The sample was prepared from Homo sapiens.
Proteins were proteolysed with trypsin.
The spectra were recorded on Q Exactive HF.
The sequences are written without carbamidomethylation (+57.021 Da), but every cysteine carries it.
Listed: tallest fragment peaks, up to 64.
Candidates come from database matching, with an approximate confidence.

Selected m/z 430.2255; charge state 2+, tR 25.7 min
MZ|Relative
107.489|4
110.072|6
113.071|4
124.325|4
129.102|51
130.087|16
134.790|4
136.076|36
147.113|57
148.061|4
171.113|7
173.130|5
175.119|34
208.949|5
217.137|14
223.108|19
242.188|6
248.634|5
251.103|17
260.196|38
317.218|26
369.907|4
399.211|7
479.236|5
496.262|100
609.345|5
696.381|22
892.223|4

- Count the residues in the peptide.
  Number of residues: 7.

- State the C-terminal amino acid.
  Arginine, i.e. R.

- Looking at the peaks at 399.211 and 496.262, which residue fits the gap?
  gap=97.051; residue=proline (P); residue mass=97.053

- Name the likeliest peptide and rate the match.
  YSIPSHR
Probability correct: 0.99
Runners-up: n/a

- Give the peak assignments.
  y1 +R: 175.119
y3 +SH: 399.211
y4 +P: 496.262
y4^2: 248.634
y5 +I: 609.345
y6 +S: 696.381
b2 +YS: 251.103
y4-NH3: 479.236
a2: 223.108
imm(H): 110.072
imm(Y): 136.076

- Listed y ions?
  y1, y3, y4, y5 and y6.

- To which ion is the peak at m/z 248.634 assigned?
  The ion observed at m/z 248.634 is y4^2. It represents the last 4 residues (PSHR), charge 2+.

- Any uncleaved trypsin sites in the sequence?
  Zero missed sites.